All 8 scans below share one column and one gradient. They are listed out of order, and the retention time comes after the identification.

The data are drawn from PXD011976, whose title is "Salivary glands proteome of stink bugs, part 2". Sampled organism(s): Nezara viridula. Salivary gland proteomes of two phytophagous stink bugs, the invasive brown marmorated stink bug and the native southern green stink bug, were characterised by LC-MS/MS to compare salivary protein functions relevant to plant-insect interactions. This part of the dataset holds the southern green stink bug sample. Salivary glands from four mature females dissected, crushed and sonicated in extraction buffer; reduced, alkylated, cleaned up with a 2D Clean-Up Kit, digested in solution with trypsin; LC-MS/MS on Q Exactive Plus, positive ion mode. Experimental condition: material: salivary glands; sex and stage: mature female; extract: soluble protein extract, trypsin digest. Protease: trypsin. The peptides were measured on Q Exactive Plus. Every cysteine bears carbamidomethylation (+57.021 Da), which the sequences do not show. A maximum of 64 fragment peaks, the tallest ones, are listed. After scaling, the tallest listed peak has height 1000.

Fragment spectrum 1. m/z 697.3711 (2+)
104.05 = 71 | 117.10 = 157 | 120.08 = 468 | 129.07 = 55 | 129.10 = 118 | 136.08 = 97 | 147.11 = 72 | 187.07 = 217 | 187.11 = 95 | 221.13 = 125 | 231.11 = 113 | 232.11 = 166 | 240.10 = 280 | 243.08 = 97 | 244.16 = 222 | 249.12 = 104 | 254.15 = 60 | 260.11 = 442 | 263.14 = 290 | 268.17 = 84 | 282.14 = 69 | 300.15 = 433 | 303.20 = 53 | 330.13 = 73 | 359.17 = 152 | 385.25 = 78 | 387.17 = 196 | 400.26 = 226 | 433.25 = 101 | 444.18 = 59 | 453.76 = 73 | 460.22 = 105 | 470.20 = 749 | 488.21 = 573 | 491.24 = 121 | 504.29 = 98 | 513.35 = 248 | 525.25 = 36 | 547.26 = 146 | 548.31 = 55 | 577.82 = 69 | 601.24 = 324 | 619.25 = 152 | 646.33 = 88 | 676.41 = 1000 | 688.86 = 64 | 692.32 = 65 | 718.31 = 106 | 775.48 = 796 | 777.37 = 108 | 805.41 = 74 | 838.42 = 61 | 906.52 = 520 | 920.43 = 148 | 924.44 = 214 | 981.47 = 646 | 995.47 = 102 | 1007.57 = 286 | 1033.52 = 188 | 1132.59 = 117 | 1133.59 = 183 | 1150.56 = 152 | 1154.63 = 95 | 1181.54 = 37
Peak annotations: imm. M (104.05), imm. F (120.08), y1-H2O (129.10), imm. Y (136.08), y1 (147.11), int(FT-CO) (221.13), int(FT-H2O) (231.11), b2 (240.10), y2 (244.16), int(FT) (249.12), int(VY) (263.14), a3 (359.17), b3 (387.17), y3 (400.26), int(YLR) (433.25), y7^2 (453.76), a4 (460.22), b4-H2O (470.20), b4 (488.21), y8^2 (504.29), y4 (513.35), y9^2 (577.82), b5-H2O (601.24), b5 (619.25), y5 (676.41), p-NH3^2 (688.86), y6 (775.48), y7 (906.52), y8 (1007.57), b9 (1150.56), y9 (1154.63)
Possible peptides:
1. [Gln->pyro-Glu]-QQFTMVYLRPK	high
Probably mixed in: VCVLDIEMEGVK [z=2] - b2 (260.11), y3 (303.20), y6 (692.32), y7 (805.41), y8 (920.43), y9 (1033.52), y10 (1132.59)
Recorded at 40.5 min

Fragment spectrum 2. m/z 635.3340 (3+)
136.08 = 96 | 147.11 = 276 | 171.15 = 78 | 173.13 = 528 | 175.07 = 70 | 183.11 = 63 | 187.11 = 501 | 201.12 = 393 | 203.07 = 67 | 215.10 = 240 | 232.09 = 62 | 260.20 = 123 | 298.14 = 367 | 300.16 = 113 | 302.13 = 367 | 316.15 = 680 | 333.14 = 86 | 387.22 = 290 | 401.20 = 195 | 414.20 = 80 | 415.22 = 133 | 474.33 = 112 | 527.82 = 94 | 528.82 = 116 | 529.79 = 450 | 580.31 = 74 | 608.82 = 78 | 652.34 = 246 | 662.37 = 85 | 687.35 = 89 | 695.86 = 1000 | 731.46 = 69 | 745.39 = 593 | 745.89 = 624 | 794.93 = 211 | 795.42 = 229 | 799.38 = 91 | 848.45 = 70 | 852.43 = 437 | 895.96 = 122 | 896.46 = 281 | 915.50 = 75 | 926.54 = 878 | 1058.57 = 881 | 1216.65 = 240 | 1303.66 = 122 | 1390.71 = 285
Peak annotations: y1 (147.11), a2 (173.13), int(SS) (175.07), b2-H2O (183.11), int(VS) (187.11), b2 (201.12), int(SD) (203.07), int(DV) (215.10), int(SSG) (232.09), y2 (260.20), b3-H2O (298.14), int(SDV) (302.13), b3 (316.15), int(SSGT) (333.14), a4 (387.22), int(SDVV) (401.20), b4 (415.22), y4 (474.33), y9^2 (529.79), y10^2 (580.31), y11^2 (608.82), y12^2 (652.34), y13-NH3^2 (687.35), y13^2 (695.86), y6 (731.46), y14^2 (745.39), y14^2+i (745.89), y15^2 (794.93), y16^2 (852.43), y17^2 (895.96), y9 (1058.57), y11 (1216.65), y12 (1303.66), y13 (1390.71)
Possible peptides:
1. LSDVVSSGTPDDKETIIK	high
Recorded at 25.5 min

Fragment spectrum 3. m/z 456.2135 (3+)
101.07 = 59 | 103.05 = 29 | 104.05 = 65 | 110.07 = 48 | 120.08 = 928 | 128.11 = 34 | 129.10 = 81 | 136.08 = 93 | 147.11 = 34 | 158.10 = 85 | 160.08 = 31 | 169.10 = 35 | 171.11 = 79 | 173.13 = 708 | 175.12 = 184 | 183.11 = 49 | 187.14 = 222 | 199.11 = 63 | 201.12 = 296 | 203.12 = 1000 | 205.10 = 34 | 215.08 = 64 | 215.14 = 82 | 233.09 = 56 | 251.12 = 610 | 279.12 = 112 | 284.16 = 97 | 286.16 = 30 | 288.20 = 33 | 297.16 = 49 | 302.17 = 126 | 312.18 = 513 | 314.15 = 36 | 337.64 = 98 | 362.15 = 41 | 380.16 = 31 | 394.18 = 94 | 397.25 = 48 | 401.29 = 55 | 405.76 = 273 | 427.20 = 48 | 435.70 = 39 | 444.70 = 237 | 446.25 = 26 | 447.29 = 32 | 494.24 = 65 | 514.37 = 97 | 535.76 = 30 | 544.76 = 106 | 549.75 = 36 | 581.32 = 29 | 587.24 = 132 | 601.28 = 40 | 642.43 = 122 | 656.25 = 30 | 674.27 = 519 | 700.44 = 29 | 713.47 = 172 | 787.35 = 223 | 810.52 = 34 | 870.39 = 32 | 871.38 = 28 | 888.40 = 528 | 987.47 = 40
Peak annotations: imm. M (104.05), imm. H (110.07), imm. F (120.08), int(TV-CO) (173.13), y1 (175.12), int(TV-H2O) (183.11), int(TL-CO) (187.14), int(TV) (201.12), y3-H2O^2 (205.10), int(MT-H2O) (215.08), int(TL) (215.14), int(MT) (233.09), a2 (251.12), b2 (279.12), int(TVT-H2O) (284.16), int(TVT) (302.17), y2 (312.18), y5^2 (337.64), b3-H2O (362.15), b3 (380.16), y6^2 (394.18), y3 (427.20), y7-H2O^2 (435.70), y7^2 (444.70), y8^2 (494.24), y9-H2O^2 (535.76), y9^2 (544.76), y4 (587.24), y10-H2O^2 (601.28), y5-H2O (656.25), y5 (674.27), y6 (787.35), y7-H2O (870.39), y7-NH3 (871.38), y7 (888.40), y8 (987.47)
Possible peptides:
1. FMTVTLSCDHR	high
Probably mixed in: TPAQILIR [z=2] - b2 (199.11), y2 (288.20), y3 (401.29), y4 (514.37), y5 (642.43), y6 (713.47), y7 (810.52)
Recorded at 27.0 min

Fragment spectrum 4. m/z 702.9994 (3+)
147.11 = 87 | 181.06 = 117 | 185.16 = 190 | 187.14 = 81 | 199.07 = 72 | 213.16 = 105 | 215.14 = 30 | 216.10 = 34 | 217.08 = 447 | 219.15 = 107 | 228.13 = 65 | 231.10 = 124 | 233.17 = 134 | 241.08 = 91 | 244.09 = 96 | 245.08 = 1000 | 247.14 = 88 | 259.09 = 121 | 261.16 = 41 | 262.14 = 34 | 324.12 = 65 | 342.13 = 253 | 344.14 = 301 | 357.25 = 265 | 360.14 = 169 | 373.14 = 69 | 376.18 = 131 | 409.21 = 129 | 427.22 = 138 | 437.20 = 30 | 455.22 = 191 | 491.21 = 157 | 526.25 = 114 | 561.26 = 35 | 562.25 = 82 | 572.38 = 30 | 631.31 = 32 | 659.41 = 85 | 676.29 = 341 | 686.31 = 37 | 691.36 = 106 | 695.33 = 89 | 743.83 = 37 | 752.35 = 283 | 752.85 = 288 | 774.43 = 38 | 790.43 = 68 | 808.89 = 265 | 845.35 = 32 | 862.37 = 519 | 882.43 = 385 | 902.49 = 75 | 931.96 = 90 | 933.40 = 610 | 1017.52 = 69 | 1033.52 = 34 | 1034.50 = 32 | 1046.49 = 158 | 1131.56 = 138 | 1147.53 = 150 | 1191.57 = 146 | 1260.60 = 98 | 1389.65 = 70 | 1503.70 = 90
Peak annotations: y1 (147.11), int(NE-CO) (216.10), a2 (217.08), int(VF-CO) (219.15), int(IN) (228.13), int(EE-CO) (231.10), int(FI-CO) (233.17), int(EE-H2O) (241.08), int(NE) (244.09), b2 (245.08), int(VF) (247.14), int(EE) (259.09), int(FI) (261.16), b3 (344.14), y3 (357.25), int(NEE) (373.14), b4 (491.21), y5 (572.38), y6 (659.41), y12^2 (695.33), y13-NH3^2 (743.83), y13^2 (752.35), y13^2+i (752.85), y7 (774.43), y14^2 (808.89), y15^2 (882.43), y8 (902.49), y16^2 (931.96), y9 (1017.52), y10 (1131.56), y11 (1260.60), y12 (1389.65), y13 (1503.70)
Possible peptides:
1. DEVFINEENDQDSSKPIK	high
Recorded at 24.1 min

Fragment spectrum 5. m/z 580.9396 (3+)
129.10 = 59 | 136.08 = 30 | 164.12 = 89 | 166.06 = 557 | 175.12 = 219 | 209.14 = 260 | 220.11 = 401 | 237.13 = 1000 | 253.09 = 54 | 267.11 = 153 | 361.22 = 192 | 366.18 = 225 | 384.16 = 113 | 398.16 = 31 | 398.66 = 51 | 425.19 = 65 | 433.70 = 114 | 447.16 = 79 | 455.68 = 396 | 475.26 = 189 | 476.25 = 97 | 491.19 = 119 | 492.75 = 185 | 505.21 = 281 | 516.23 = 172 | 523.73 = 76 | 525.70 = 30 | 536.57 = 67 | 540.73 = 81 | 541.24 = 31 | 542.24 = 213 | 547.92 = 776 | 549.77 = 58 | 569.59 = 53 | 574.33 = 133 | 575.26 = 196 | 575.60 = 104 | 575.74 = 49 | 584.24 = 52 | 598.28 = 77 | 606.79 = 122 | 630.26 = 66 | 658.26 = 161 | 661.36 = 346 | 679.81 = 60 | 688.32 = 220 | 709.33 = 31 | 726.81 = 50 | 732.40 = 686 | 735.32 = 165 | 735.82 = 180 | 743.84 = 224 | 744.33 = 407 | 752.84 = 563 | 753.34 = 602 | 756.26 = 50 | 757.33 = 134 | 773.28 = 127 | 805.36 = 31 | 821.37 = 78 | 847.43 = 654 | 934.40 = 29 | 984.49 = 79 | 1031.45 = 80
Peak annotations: imm. Y (136.08), y1 (175.12), a2 (209.14), b2 (237.13), int(HD) (253.09), int(HE) (267.11), y3 (361.22), b3 (366.18), y4 (475.26), y9^2 (492.75), b8^2 (505.21), b9^2 (540.73), y14^3 (547.92), y10^2 (549.77), y5 (574.33), b10^2 (584.24), y11-NH3^2 (598.28), y11^2 (606.79), y6 (661.36), y12-NH3^2 (679.81), y12^2 (688.32), y7 (732.40), y13-H2O^2 (743.84), y13-NH3^2 (744.33), y13^2 (752.84), y13^2+i (753.34), b6 (757.33), y14^2 (821.37), y8 (847.43), y9 (984.49)
Possible peptides:
1. VHEYNNHDASVNSVR	high
Recorded at 12.9 min

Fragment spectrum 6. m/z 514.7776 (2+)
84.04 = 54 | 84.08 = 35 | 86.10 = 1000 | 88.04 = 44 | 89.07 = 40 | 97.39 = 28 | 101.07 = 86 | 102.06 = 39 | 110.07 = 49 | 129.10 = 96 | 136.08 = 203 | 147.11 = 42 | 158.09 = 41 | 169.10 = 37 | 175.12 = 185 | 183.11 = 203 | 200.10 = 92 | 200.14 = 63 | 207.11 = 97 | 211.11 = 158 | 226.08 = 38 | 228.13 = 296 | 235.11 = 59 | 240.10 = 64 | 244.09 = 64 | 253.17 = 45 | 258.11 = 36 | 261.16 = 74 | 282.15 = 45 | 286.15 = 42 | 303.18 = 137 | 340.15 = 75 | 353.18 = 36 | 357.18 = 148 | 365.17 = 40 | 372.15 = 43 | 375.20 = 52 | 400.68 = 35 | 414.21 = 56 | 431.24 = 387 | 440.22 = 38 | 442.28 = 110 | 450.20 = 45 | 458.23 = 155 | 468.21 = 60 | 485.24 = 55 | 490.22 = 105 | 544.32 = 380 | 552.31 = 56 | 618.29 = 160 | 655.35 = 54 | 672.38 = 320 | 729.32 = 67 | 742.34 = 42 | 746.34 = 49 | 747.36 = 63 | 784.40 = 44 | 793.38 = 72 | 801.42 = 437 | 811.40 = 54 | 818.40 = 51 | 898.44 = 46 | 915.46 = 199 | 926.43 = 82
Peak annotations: imm. E-H2O (84.04), imm. L/I (86.10), imm. Q (101.07), imm. E (102.06), y1-NH3 (158.09), y1 (175.12), a2 (200.14), b2-NH3 (211.11), int(NE-H2O) (226.08), b2 (228.13), int(EQ-H2O) (240.10), int(NE) (244.09), int(EQ) (258.11), y2-NH3 (286.15), y2 (303.18), b3-NH3 (340.15), b3 (357.18), int(NEQ) (372.15), y3-NH3 (414.21), y3 (431.24), y7^2 (458.23), b4-NH3 (468.21), b4 (485.24), y4 (544.32), y5-NH3 (655.35), y5 (672.38), y6-NH3 (784.40), y6 (801.42), y7-NH3 (898.44), y7 (915.46)
Possible peptides:
1. LNEQIQQR	high
Recorded at 13.5 min

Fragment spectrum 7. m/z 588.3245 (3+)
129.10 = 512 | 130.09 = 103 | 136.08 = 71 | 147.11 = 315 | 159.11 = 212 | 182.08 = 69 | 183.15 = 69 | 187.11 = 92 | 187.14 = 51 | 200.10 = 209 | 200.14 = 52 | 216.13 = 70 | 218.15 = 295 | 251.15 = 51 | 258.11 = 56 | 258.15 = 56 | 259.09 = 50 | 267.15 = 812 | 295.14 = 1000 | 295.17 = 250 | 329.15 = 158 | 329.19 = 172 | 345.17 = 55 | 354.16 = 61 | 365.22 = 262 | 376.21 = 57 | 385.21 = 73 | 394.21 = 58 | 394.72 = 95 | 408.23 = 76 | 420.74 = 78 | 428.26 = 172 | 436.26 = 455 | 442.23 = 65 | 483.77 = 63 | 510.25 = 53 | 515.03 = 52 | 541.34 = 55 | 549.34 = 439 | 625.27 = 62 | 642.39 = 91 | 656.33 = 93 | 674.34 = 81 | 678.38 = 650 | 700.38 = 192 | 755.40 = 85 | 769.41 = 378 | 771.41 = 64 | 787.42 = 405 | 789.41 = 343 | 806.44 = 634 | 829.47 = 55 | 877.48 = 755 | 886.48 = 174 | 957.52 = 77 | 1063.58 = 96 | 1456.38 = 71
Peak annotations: y1-H2O (129.10), y1-NH3 (130.09), y1 (147.11), int(SV-CO) (159.11), int(SV) (187.11), int(AQ) (200.10), y2-H2O (200.14), b2 (216.13), y2 (218.15), int(QE) (258.11), int(EE) (259.09), int(AQE) (329.15), b3 (345.17), y3 (365.22), b7-H2O^2 (385.21), b7^2 (394.21), y7-H2O^2 (394.72), y4 (436.26), int(AQEI) (442.23), y5 (549.34), y6 (678.38), b6 (700.38), b7-H2O (769.41), b7 (787.42), y7-NH3 (789.41), y7 (806.44), y15-H2O^2 (829.47), y8 (877.48), b8 (886.48), b9 (957.52), y10 (1063.58)
Possible peptides:
1. SKEELLSVAQEIAFAK	high
Recorded at 46.7 min

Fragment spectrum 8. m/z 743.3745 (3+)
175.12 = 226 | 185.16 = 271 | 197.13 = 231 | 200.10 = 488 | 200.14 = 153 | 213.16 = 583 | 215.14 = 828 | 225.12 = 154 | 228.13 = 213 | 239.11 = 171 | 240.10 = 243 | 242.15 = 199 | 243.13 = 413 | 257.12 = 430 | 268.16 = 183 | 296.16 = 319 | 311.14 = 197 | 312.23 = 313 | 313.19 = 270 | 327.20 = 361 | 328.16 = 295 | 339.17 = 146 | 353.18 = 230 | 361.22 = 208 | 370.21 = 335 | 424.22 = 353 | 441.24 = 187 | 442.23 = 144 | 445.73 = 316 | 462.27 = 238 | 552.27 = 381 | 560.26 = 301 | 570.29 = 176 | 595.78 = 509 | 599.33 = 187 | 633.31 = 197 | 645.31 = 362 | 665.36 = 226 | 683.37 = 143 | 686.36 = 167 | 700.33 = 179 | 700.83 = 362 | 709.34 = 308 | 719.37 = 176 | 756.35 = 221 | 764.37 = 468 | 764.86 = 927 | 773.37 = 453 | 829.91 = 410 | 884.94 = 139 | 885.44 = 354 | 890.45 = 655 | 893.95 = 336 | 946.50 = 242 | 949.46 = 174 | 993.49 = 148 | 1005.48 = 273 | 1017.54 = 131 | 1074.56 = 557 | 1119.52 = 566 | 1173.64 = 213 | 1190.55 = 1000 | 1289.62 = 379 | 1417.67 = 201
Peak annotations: y1 (175.12), int(AQ) (200.10), int(QV-CO) (200.14), a2 (215.14), b2-H2O (225.12), int(QV) (228.13), int(HT) (239.11), int(QI) (242.15), b2 (243.13), int(QQ) (257.12), b3-H2O (296.16), int(LAQ) (313.19), int(AQQ) (328.16), y3 (361.22), int(QQI) (370.21), b4-H2O (424.22), b4 (442.23), y8^2 (445.73), y4 (462.27), b5-H2O (552.27), y10^2 (560.26), b5 (570.29), y11^2 (595.78), y5 (599.33), y12^2 (645.31), b6-H2O (665.36), b6 (683.37), y6 (686.36), y13-H2O^2 (700.33), y13-NH3^2 (700.83), y13^2 (709.34), y14-H2O^2 (764.37), y14-NH3^2 (764.86), y14^2 (773.37), y15^2 (829.91), y16-H2O^2 (884.94), y16-NH3^2 (885.44), y8 (890.45), y16^2 (893.95), y17-NH3^2 (949.46), y18^2 (993.49), y9 (1005.48), y10 (1119.52), y11 (1190.55), y12 (1289.62), y13 (1417.67)
Possible peptides:
1. ELAQQIQQVANDFGSHTSVR	high
Recorded at 43.8 min